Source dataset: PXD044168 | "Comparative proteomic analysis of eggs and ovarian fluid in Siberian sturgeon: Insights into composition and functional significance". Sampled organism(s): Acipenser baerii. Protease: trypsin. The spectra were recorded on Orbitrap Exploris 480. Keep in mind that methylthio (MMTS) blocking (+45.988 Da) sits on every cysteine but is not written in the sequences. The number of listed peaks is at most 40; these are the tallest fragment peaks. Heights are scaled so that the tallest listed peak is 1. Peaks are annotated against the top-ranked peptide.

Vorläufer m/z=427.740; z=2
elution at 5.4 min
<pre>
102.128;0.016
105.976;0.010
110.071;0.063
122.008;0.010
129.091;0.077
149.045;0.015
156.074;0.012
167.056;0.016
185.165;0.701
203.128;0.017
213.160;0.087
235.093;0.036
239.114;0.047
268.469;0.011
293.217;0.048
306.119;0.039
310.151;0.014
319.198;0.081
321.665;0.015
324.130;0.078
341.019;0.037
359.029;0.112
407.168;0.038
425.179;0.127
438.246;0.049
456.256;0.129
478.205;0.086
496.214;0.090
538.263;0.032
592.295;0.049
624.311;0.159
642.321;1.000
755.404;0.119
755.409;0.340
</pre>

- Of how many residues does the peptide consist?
  The peptide has 8 residues.

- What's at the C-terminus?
  Lysine (K).

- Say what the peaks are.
  y3+: 319.198
y4+: 456.256
y6+: 642.321
y6++: 321.665
y7+: 755.404
b2+: 213.160
y4-H2O+: 438.246
y6-H2O+: 624.311
a2+: 185.165
int HT: 239.114
int GEH-H2O: 306.119
int HTA: 310.151
int GEH: 324.130
int GEHT: 425.179
immonium H: 110.071

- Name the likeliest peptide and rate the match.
  1. VIGEHTAK: probable, 90%